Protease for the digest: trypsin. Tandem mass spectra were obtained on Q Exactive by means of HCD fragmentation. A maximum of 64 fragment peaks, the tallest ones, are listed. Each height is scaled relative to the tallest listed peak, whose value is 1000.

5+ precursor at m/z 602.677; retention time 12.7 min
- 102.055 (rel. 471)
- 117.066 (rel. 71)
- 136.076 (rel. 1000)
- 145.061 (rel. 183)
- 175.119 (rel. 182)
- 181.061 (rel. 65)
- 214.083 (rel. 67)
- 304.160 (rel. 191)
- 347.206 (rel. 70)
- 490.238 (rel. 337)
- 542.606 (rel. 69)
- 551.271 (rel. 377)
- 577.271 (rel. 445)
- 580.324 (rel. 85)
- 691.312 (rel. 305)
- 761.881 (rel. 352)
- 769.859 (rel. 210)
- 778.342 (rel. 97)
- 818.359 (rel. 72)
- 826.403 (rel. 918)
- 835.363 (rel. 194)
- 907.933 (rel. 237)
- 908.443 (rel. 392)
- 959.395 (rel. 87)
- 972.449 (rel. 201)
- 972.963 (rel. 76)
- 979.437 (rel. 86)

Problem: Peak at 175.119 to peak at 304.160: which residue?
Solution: The peaks are 129.041 apart, matching glutamate (E) with residue mass 129.043.

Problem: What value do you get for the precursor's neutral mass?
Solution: 3008.349 Da = 5 × (m/z − 1.00728).

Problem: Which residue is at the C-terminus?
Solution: Arginine, written R.

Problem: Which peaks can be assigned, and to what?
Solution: 102.055 -> immonium E, 117.066 -> SG-CO internal, 136.076 -> immonium Y, 145.061 -> SG internal, 175.119 -> y1, 304.160 -> y2, 347.206 -> b6^2, 490.238 -> y3, 551.271 -> b15^3, 577.271 -> y4, 580.324 -> b5, 691.312 -> y5, 761.881 -> b14^2, 778.342 -> y6, 826.403 -> b15^2, 835.363 -> y7, 907.933 -> b16^2, 908.443 -> b16^2+i, 972.449 -> b17^2

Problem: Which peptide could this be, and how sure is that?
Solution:
  INKSHISPSRESGEEYESGSGSNSWER - 99%

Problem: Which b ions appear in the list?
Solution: b5, b6, b14, b15, b16 and b17.

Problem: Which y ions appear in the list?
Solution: y1, y2, y3, y4, y5, y6 and y7.

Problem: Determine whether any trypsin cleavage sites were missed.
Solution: 2 skipped, after K3 and R10.

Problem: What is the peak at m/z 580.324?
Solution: m/z 580.324 represents b5, namely the first 5 residues (INKSH), charge 1+.